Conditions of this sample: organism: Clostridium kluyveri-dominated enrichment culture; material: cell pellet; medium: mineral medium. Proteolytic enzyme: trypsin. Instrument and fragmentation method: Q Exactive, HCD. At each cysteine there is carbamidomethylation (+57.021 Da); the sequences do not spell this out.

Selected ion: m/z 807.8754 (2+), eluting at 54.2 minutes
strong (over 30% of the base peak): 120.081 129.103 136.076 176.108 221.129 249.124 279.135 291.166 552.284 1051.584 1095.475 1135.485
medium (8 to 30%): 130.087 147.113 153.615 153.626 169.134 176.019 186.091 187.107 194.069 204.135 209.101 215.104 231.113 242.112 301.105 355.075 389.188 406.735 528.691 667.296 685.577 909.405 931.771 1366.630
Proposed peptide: FTGTLGENQDNFSGK (high, 99%)
Modified residues: none | Cleavages seen: 8 of 14
Assigned peaks: 120.081 [imm(F)], 129.103 [y1-H2O], 130.087 [y1-NH3], 147.113 [y1], 187.107 [y2-NH3], 204.135 [y2], 221.129 [a2], 231.113 [b2-H2O], 249.124 [b2], 291.166 [y3], 389.188 [b4-H2O], 552.284 [y5], 667.296 [y6], 909.405 [y8], 1095.475 [y10], 1366.630 [y13]